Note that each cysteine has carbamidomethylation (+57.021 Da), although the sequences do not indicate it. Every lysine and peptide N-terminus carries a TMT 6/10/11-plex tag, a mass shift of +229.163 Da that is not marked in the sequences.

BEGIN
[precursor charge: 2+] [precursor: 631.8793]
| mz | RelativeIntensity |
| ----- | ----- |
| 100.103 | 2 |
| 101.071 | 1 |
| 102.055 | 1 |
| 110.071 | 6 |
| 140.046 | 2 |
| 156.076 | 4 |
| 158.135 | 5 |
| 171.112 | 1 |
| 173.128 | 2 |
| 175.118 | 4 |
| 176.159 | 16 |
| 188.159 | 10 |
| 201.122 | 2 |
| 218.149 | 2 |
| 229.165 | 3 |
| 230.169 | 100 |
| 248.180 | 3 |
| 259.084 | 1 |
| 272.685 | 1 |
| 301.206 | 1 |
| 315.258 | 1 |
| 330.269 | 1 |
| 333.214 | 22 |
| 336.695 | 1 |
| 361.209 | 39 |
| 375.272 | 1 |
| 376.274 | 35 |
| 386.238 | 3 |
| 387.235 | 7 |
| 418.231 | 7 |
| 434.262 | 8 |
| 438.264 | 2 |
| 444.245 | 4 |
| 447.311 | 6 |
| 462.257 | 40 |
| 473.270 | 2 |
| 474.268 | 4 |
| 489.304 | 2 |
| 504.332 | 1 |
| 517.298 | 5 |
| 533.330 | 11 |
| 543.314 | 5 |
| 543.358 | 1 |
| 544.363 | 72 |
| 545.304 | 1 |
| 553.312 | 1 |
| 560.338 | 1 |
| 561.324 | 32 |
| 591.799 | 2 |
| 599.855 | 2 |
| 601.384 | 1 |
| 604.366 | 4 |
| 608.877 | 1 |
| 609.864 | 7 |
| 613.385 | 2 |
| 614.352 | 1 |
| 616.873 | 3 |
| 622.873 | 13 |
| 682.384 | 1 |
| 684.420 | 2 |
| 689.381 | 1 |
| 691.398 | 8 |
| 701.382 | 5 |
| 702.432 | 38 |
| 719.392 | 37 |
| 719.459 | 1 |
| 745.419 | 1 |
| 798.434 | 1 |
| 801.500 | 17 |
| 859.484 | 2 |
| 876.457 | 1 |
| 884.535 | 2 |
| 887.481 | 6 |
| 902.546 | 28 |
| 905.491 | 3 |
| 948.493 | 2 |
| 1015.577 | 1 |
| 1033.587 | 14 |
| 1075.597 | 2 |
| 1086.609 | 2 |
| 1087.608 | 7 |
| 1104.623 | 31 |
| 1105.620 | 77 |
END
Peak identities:
- 171.112: internal-VA
- 173.128: internal-TV-CO
- 201.122: internal-TV
- 230.169: whole tag
- 333.214: a1
- 361.209: b1
- 376.274: y1
- 434.262: a2
- 444.245: b2-H2O
- 447.311: y2
- 462.257: b2
- 533.330: a3
- 543.314: b3-H2O
- 544.363: y3
- 561.324: b3
- 613.385: y4-H2O
- 614.352: b4-H2O
- 622.873: precursor-H2O^2
- 684.420: y5-H2O
- 691.398: a5
- 701.382: b5-H2O
- 702.432: y5
- 719.392: b5
- 798.434: b6-H2O
- 801.500: y6
- 859.484: a7
- 884.535: y7-H2O
- 887.481: b7
- 902.546: y7
Peptide: MTVASPAK
Match confidence: 99%
Chemical formula: C50[13C]8H101N11[15N]2O15S | Monoisotopic mass: 1261.7470 Da | Precursor error: -2.3 ppm | Explained intensity: 67% | Cleavages seen: 6 of 7 | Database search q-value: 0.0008 | Organism: Nematostella vectensis | Observed mass: 1261.744 Da

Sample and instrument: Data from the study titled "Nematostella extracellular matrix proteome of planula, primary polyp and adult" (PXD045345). The sample was obtained from Nematostella vectensis. The proteins underwent trypsin digestion. Data acquired on Q Exactive.